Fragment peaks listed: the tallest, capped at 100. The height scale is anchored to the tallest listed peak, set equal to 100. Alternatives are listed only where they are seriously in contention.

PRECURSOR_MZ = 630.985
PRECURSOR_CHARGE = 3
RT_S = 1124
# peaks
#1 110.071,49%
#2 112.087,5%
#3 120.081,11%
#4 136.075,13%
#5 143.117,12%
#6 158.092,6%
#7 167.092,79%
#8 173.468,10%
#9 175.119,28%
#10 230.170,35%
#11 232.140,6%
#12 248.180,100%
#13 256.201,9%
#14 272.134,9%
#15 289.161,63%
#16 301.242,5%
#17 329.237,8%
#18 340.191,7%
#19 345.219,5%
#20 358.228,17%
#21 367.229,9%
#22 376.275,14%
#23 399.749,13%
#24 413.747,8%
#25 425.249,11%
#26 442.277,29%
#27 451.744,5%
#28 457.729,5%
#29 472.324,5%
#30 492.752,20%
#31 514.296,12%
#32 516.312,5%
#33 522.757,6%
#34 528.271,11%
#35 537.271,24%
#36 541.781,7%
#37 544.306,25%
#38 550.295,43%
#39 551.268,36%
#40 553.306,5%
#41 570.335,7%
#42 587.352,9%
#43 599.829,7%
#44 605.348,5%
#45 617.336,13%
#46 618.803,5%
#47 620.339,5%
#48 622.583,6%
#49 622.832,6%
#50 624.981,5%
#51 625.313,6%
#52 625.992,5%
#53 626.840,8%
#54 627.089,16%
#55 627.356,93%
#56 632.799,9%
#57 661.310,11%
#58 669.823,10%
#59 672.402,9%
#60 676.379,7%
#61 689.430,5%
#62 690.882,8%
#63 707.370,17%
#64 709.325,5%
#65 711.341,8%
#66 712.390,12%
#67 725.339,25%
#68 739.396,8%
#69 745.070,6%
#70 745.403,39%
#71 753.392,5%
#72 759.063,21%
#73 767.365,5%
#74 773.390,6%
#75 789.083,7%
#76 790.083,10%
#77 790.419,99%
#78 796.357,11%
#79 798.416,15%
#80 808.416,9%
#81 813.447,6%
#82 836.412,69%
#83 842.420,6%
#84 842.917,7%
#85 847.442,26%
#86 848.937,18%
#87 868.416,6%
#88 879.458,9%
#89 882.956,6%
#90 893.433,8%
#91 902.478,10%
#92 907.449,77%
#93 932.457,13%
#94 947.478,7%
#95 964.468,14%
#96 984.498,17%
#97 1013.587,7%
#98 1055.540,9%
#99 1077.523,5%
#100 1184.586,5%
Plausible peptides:
1. [TMT6plex]-QWYEAH[Carbamidomethyl]YGQPLGR, probability 75%
Neutral mass: 1889.933 Da
Assignments: 110.07 imm(H), 112.09 imm(R-NH3), 136.08 imm(Y), 158.09 y1-NH3, 175.12 y1, 230.17 intact tag, 232.14 y2, 358.23 b1, 425.25 y4-NH3, 442.28 y4, 492.75 y8++, 516.31 a2, 528.27 y9++, 544.31 b2, 551.27 b6++, 553.31 y5-NH3, 570.34 y5, 624.98 prec-H2O+++, 625.31 prec-NH3+++, 627.36 y6, 632.80 b7++, 661.31 b8++, 707.37 b3, 725.34 b9++, 767.37 y12++, 773.39 y7-NH3, 790.42 y7, 808.42 a4, 836.41 b4, 879.46 a5, 907.45 b5, 984.50 y8, 1055.54 y9, 1184.59 y10

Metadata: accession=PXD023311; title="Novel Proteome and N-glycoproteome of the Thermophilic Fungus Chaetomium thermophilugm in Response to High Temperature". The specimen is from Thermochaetoides thermophila. enzyme=trypsin. Instrument: Q Exactive Plus, HCD.